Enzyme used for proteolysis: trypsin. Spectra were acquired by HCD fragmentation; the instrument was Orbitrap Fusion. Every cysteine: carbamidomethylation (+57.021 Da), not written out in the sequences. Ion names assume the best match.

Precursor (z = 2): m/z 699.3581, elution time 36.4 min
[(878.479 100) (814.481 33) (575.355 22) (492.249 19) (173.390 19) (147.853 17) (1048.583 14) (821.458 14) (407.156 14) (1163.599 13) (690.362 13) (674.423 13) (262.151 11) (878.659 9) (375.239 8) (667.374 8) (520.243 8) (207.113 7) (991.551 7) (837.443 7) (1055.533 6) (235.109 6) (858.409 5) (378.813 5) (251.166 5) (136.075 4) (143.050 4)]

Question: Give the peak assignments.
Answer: y2 +SR = 262.151; y3 +L = 375.239; y5 +SI = 575.355; y6 +V = 674.423; y7 +M(+15.99) = 821.458; y8 +G = 878.479; y9 +I = 991.551; y10 +G = 1048.583; y11 +D = 1163.599; b2 +FS = 235.109; b4 +DG = 407.156; b5 +I = 520.243; y8-CH4SO = 814.481; a2 = 207.113; a5 = 492.249; prec-H2O(2+) = 690.362

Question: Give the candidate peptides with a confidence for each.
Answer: {"FSDGIGM(+15.99)VSILSR": "99%"}

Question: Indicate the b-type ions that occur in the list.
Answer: b2, b4 and b5.

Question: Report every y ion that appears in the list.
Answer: y2, y3, y5, y6, y7, y8, y9, y10 and y11.